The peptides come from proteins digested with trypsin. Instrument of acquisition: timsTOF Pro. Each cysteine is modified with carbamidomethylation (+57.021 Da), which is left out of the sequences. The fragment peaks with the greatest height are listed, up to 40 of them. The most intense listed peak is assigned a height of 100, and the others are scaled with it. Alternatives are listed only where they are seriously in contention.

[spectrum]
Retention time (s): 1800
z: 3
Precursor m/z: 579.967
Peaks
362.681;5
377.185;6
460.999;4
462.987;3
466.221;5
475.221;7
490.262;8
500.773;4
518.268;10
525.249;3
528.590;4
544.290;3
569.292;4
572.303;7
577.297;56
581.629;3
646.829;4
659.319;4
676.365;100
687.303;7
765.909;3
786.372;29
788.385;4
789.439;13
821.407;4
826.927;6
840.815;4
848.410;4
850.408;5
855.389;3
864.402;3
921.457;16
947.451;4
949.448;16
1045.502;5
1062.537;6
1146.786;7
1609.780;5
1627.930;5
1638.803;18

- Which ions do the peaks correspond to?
  377.185 y3+, 466.221 b8-H2O++, 475.221 b8++, 490.262 y4+, 572.303 b10-H2O++, 577.297 y5+, 676.365 y6+, 786.372 b7+, 789.439 y7+, 949.448 b8+, 1045.502 b9-NH3+, 1062.537 b9+, 1638.803 y14+

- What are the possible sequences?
  VTGREDQYLVSLDSR
Match probability: 99%

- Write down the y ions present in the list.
  y3, y4, y5, y6, y7 and y14.

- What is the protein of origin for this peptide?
  NAD kinase (nadK, A5FJ93), residues 235 to 249.